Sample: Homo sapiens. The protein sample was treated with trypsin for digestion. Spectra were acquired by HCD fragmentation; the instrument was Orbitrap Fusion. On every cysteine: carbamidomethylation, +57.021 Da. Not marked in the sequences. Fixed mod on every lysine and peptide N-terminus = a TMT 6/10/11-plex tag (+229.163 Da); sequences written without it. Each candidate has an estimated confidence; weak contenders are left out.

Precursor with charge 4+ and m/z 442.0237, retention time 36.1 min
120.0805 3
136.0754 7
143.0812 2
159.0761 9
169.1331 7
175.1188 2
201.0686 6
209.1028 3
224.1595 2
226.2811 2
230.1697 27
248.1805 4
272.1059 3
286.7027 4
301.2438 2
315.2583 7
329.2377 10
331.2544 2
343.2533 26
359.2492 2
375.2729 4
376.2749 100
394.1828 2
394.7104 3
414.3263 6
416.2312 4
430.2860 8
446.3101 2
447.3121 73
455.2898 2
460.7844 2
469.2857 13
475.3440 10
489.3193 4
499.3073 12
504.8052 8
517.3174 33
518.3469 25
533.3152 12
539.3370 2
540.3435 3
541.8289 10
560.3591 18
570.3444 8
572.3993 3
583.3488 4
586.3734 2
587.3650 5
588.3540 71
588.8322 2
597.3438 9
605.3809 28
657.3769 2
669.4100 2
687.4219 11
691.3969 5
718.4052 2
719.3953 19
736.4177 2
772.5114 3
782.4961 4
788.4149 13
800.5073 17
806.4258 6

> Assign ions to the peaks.
376.2749: y1
475.3440: y2
572.3993: y3
286.7027: y3²⁺
329.2377: b1
586.3734: b4
687.4219: b5
800.5073: b6
469.2857: b7²⁺
504.8052: b8²⁺
533.3152: b9²⁺
597.3438: b10²⁺
359.2492: y1-NH3
669.4100: b5-H2O
782.4961: b6-H2O
588.8322: b10-NH3²⁺
301.2438: a1
414.3263: a2
772.5114: a6
394.1828: int. HAGQ
230.1697: whole tag

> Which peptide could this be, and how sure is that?
1. VLSGTIHAGQPVK (confidence 99%)

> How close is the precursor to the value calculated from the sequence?
The deviation from the calculated m/z of 442.0239 is -0.4 ppm.

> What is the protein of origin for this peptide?
116 kDa U5 small nuclear ribonucleoprotein component (EFTUD2, Q15029), residues 496 to 508.